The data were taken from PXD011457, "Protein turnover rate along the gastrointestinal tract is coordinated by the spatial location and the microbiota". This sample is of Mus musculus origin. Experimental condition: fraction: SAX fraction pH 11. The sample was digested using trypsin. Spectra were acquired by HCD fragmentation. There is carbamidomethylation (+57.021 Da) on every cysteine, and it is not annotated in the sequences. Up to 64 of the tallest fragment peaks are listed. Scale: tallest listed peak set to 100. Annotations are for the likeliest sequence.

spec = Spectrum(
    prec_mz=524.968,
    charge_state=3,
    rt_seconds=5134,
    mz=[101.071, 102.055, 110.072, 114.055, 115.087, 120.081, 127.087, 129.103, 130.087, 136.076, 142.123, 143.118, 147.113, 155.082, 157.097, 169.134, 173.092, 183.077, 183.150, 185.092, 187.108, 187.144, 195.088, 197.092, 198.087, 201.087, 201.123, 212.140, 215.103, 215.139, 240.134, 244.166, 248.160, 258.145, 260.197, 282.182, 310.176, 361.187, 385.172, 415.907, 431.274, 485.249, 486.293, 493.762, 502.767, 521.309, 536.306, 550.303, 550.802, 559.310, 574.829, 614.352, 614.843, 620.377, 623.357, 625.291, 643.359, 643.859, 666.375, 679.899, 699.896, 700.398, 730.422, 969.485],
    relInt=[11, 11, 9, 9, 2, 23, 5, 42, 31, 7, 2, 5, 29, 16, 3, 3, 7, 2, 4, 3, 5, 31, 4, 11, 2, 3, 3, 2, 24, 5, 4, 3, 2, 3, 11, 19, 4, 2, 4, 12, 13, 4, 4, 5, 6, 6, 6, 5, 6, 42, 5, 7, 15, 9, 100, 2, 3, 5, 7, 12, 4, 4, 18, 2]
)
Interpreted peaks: 102.055 imm E, 114.055 b1, 120.081 imm F, 129.103 y1-H2O, 130.087 y1-NH3, 147.113 y1, 157.097 int. PS-CO, 173.092 int. AE-CO, 183.077 int. AE-H2O, 185.092 int. PS, 187.108 a2, 187.144 int. TL-CO, 197.092 b2-H2O, 201.087 int. AE, 215.103 b2, 215.139 int. TL, 260.197 y2, 310.176 b3-H2O, 385.172 int. PSAE, 415.907 y11^3, 431.274 y7^2, 574.829 y10^2, 614.352 y11-H2O^2, 614.843 y11-NH3^2, 623.357 y11^2, 679.899 y12^2, 730.422 y13^2
Suggested sequence: [Acetyl]-ATLPSAERRAFALK
Match confidence: very strong, 99%
Theoretical neutral mass: 1571.8784 Da; Explained intensity: 66%; Bonds covered: 7 of 13; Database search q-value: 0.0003; Source protein: Dedicator of cytokinesis protein 8 (Dock8, Q8C147); Location: 2-15; Taxon: Mus musculus; Precursor neutral mass: 1571.882 Da